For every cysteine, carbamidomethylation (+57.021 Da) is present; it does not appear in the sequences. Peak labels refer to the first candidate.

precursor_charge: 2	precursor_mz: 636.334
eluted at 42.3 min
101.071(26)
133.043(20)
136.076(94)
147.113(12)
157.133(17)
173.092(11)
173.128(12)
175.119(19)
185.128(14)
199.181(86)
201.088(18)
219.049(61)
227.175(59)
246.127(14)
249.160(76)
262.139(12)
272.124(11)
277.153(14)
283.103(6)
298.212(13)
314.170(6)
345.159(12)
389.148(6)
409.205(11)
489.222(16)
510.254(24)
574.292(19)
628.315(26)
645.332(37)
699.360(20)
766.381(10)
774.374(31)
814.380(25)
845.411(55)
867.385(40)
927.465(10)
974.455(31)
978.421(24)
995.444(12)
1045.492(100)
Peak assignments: 1045.49 is y10, 199.18 is a2, 227.18 is b2, 845.41 is y8, 645.33 is y6, 774.37 is y7, 974.46 is y9, 101.07 is imm Q, 175.12 is y1, 574.29 is y5, 201.09 is internal AE, 157.13 is internal LA-CO, 185.13 is internal LA, 298.21 is b3, 272.12 is internal AEA, 173.09 is internal AE-CO, 314.17 is internal LAE
Likeliest peptide: ILAEAEAAQAER (high)
Modifications: none; Molecular formula: C53H90N16O20; Monoisotopic mass: 1270.6517 Da; Explained intensity: 50%; Bond coverage: 7 of 11; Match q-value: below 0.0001; From protein: Limpet, isoform K (Lmpt, Q7KUQ6); Location: 254-265; Stretches of unproven order: A8-E11

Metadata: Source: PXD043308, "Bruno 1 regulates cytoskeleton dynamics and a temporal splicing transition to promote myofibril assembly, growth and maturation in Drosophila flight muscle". organism=Drosophila melanogaster. The sample: material: flight muscle. Digestion: trypsin. Spectra were recorded on Q Exactive HF using HCD fragmentation.